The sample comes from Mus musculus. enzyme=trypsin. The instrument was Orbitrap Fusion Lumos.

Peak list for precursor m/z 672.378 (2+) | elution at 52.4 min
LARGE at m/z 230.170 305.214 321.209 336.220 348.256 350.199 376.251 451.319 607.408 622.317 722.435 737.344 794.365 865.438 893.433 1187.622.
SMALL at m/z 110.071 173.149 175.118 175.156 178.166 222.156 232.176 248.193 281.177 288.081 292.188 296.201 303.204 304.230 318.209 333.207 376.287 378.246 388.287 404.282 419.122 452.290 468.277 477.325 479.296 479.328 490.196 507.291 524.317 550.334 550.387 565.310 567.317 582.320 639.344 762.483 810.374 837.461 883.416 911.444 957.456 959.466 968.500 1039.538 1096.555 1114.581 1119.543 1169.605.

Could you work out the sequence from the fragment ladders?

The precursor at m/z 672.378, charge 2+, has a neutral mass of 1342.741 Da.

Start at 19.018 (water plus a proton) and follow the y series from the C-terminus:
y1 451.319: +432.301 = K(+304.21)
y2 550.387: +99.068 = V
y3 607.408: +57.021 = G
y4 722.435: +115.027 = D
y5 837.461: +115.026 = D
y6 968.500: +131.039 = M
Remainder from the last y ion to MH+: 375.25 = A with the terminal +304.21

b fragments, read from the N-terminus, starting with one proton (1.007):
b1 376.251: +375.244 = A with the terminal +304.21
b2 507.291: +131.040 = M
b3 622.317: +115.026 = D
b4 737.344: +115.027 = D
b5 794.365: +57.021 = G
b6 893.433: +99.068 = V
Subtracting water and the last b ion from MH+: 432.31 = K(+304.21)

Spectrum assigned to (+304.21)-AMDDGVK(+304.21) (calc. 1342.741 Da).

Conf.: 99%
Assignments: 451.319 -> y1; 550.387 -> y2; 607.408 -> y3; 722.435 -> y4; 837.461 -> y5; 968.500 -> y6; 376.251 -> b1; 507.291 -> b2; 622.317 -> b3; 737.344 -> b4; 794.365 -> b5; 893.433 -> b6; 348.256 -> a1; 479.296 -> a2; 865.438 -> a6; 288.081 -> DDG internal; 419.122 -> MDDG internal; 305.214 -> tag ion